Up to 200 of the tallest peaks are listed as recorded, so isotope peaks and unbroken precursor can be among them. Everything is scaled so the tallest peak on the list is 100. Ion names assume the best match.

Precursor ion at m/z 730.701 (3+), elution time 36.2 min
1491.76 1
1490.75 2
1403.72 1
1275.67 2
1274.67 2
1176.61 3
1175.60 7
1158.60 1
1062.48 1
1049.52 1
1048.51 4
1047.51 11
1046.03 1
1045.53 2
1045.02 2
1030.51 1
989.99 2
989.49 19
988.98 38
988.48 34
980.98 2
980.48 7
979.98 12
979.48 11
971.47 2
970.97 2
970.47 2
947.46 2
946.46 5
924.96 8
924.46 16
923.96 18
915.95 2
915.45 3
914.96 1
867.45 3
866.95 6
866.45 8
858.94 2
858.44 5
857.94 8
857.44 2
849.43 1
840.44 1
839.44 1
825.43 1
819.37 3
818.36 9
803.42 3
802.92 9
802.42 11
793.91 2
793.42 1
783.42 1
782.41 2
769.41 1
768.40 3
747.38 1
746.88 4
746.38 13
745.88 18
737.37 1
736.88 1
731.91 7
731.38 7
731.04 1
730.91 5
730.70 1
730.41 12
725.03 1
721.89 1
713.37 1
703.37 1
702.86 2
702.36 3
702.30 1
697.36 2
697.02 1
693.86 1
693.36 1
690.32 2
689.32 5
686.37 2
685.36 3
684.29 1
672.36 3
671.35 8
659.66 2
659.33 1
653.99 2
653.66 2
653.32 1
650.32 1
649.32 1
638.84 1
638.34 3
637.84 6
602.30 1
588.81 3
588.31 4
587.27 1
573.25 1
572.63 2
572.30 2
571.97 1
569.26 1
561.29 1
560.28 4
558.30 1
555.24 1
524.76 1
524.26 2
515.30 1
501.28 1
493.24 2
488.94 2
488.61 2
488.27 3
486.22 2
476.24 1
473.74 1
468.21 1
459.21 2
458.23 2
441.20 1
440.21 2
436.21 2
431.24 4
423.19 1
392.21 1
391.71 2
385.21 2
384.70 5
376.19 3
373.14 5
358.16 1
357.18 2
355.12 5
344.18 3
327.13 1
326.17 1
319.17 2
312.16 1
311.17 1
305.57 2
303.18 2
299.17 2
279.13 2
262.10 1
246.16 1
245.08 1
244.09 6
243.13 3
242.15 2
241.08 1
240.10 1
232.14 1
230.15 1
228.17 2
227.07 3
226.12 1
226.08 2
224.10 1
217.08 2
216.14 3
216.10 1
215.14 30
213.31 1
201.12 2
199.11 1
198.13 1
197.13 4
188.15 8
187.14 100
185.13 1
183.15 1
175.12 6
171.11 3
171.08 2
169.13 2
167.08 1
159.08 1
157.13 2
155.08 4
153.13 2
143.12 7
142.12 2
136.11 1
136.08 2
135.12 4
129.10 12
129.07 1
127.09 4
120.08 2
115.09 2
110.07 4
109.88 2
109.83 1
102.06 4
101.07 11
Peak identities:
y1 +R 175.12
y2 +Q 303.18
y3 +Q 431.24
y4 +E 560.28
y5 +E 689.32
y6 +E 818.36
y7 +K 946.46
y7++ 473.74
y8 +T 1047.51
y8++ 524.26
y9 +K 1175.60
y9++ 588.31
y10 +V 1274.67
y10++ 637.84
y11 +E 1403.72
y11++ 702.36
y12 +S 1490.75
y12++ 745.88
y13++ +L 802.42
y14++ +Q 866.45
y15++ +D 923.96
y16++ +E 988.48
y16+++ 659.33
y17++ +L 1045.02
y17+++ 697.02
b2 +TL 215.14
b3 +E 344.18
b4 +D 459.21
b5 +Q 587.27
b10++ 572.30
y11-H2O++ 693.36
y12-H2O++ 736.88
y13-H2O++ 793.42
y13-NH3++ 793.91
y14-H2O++ 857.44
y14-NH3++ 857.94
y15-H2O++ 914.96
y15-NH3++ 915.45
y16-H2O++ 979.48
b2-H2O 197.13
b3-H2O 326.17
b4-H2O 441.20
b5-H2O 569.26
a2 187.14
prec+++ 730.70
internal LS 201.12
internal DQ-CO 216.10
internal SE 217.08
internal ED-H2O 227.07
internal VK 228.17
internal KT 230.15
internal QL 242.15
internal LE 243.13
internal DQ 244.09
internal ED 245.08
internal EDQ-H2O 355.12
internal DQL 357.18
internal LED 358.16
internal EDQ 373.14
internal QLSE 458.23
internal LEDQ 486.22
Q immonium 101.07
E immonium 102.06
a2 13C 188.15
b2-H2O 13C 198.13
b2 13C 216.14
y8++ 13C 524.76
y4 13C 561.29
y9++ 13C 588.81
y10++ 13C 638.34
y10++ 13C2 638.84
y16+++ 13C 659.66
y5 13C 690.32
y11-H2O++ 13C 693.86
y17+++ 13C 697.36
y11++ 13C 702.86
y11++ 13C2 703.37
prec+++ 13C 731.04
y12-H2O++ 13C 737.37
y12++ 13C 746.38
y12++ 13C2 746.88
y12++ 13C3 747.38
y13++ 13C 802.92
y13++ 13C2 803.42
y6 13C 819.37
y14-NH3++ 13C 858.44
y14-NH3++ 13C2 858.94
y14++ 13C 866.95
y14++ 13C2 867.45
y15-NH3++ 13C 915.95
y15++ 13C 924.46
y15++ 13C2 924.96
y7 13C 947.46
y16-H2O++ 13C 979.98
y16-H2O++ 13C2 980.48
y16-H2O++ 13C3 980.98
y16++ 13C 988.98
y16++ 13C2 989.49
y16++ 13C3 989.99
y17++ 13C 1045.53
y17++ 13C2 1046.03
y8 13C 1048.51
y8 13C2 1049.52
y9 13C 1176.61
y10 13C 1275.67
y12 13C 1491.76
Ranked matches: {"TLEDQLSEVKTKEEEQQR": "99%"}
Modified residues: none | Elemental formula: C90H152N26O37 | Bonds covered: 17 of 17 | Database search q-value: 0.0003 | From protein: Myosin-4 (Myh4, Q5SX39) | Observed mass: 2189.081 Da | Order not fixed by the main ion series: none

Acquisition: The sample material stems from Mus musculus. Male mice were fed a heavy-lysine SILAC diet for 3-week pulses at different ages (weaning to 7 weeks, with or without a 3-week light chase; 12–15 weeks; 42–45 weeks). The study measured new protein incorporation into cartilage, bone, skin and plasma to follow proteome turnover during skeletal growth and ageing. Sample details: treatment: pulsed SILAC heavy lysine diet. Digest: trypsin. Fragmentation mode: HCD.